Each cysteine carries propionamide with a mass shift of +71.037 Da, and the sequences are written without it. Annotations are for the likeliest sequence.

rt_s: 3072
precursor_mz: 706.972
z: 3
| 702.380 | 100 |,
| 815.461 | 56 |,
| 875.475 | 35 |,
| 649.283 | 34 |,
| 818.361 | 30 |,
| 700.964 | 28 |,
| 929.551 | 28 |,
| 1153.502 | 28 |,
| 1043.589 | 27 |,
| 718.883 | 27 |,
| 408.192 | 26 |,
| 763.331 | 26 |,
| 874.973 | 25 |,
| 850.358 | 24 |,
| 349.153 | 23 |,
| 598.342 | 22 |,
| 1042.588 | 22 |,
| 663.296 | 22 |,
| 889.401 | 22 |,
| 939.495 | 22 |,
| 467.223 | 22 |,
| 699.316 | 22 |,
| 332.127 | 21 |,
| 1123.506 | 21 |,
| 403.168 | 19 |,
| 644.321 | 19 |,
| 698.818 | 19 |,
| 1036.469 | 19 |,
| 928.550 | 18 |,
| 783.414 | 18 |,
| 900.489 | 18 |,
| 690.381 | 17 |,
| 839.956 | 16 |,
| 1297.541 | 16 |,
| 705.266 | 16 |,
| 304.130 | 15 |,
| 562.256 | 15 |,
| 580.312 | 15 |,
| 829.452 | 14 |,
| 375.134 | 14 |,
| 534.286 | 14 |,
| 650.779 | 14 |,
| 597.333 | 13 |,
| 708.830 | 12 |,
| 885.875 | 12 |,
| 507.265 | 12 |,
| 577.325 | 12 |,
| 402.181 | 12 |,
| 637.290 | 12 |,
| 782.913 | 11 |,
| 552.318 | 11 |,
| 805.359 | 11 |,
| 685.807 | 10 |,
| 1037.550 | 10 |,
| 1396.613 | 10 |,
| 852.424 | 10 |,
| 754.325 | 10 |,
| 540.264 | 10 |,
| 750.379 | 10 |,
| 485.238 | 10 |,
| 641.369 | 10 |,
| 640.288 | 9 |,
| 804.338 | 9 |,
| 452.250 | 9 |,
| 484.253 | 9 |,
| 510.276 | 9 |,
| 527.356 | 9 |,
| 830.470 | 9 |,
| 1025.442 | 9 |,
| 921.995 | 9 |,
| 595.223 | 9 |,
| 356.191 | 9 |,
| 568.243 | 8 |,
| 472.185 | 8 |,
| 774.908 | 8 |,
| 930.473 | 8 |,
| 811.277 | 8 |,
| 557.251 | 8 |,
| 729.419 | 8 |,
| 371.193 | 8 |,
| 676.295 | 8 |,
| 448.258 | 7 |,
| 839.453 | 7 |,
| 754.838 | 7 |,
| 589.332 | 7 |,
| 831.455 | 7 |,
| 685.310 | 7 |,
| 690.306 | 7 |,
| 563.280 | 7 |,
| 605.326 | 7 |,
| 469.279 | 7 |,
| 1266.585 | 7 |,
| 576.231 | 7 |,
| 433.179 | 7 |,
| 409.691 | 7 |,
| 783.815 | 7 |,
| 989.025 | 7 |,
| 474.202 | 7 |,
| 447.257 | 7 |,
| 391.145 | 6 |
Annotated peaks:
408.192	y3
507.265	y4
644.321	y5
818.361	y6
409.691	y6^2+
889.401	y7
1036.469	y8
1123.506	y9
562.256	y9^2+
1297.541	y10
649.283	y10^2+
1396.613	y11
698.818	y11^2+
763.331	y12^2+
850.358	y13^2+
885.875	y14^2+
349.153	b3
304.130	y2-NH3
690.306	y11-NH3^2+
754.325	y12-H2O^2+
332.127	b3-NH3
402.181	b4-H2O
403.168	b4-NH3
576.231	b5-H2O
705.266	b6-H2O
804.338	b7-H2O
700.964	parent-H2O^3+
375.134	int ACE
474.202	int ACEV
699.316	y11^2+ isotope
Likeliest peptide: QGYACEVCSFACHVSCK
Est. probability: 99%
Molecular formula: C88H135N25O28S4
Backbone bonds with an ion: 12 of 16
From protein: Serine/threonine-protein kinase MRCK beta (CDC42BPB, Q9Y5S2)
Protein positions: 1052-1068
Neutral mass: 2117.894 Da
Residues the ladder does not order: Q1-Y3, S15-K17
Probably mixed in: GALQNIIPASTGAAK (2+, m/z 706.40): y5 447.257, b5 484.253, y6 534.286, b6 597.333, y7 605.326, y8 702.380, y9 815.461, y10 928.550, y11 1042.588

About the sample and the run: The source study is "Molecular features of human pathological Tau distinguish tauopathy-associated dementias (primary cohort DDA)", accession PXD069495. The sample is from Homo sapiens. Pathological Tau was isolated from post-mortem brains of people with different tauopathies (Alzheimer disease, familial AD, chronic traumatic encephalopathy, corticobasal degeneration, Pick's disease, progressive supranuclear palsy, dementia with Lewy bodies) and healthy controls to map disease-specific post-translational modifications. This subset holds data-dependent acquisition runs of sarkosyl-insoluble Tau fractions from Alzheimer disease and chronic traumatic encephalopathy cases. Sample details: material: cerebral cortex; clinical group: chronic traumatic encephalopathy; extract: sarkosyl-insoluble fraction. The proteins had been digested by trypsin. The experiment used timsTOF Pro as its mass spectrometer.